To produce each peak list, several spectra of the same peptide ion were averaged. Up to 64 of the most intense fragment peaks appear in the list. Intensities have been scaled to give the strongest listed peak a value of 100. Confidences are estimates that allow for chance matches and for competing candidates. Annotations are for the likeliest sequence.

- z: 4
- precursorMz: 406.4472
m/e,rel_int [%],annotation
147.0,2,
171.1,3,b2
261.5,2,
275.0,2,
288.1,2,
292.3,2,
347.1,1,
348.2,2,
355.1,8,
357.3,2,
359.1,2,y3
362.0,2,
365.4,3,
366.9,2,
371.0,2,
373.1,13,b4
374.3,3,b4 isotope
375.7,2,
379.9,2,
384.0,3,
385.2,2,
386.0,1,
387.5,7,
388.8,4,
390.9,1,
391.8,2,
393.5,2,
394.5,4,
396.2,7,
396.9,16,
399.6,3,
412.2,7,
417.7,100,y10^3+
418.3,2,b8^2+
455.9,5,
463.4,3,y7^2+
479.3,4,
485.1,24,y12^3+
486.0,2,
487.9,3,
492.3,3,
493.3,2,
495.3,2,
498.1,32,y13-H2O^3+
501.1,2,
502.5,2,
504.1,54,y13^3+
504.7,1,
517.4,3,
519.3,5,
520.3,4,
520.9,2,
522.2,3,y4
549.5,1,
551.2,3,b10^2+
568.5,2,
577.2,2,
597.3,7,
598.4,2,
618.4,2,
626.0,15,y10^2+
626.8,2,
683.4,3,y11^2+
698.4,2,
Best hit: LGSDPNNHEHYALR (high, 99%)
Formula: C69H103N23O23; Calculated monoisotopic mass: 1621.7597 Da; Cleavages seen: 8 of 13; Source protein: SAGA complex/transcription factor TFIID complex subunit Taf6 (taf6, O74462); Location: 292-305; Order not shown by the fragments: P5-N7, E9-H10, A12-R14

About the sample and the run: Sample: Schizosaccharomyces pombe. Fragmentation method: CID. Fragment tolerance: 0.5 m/z.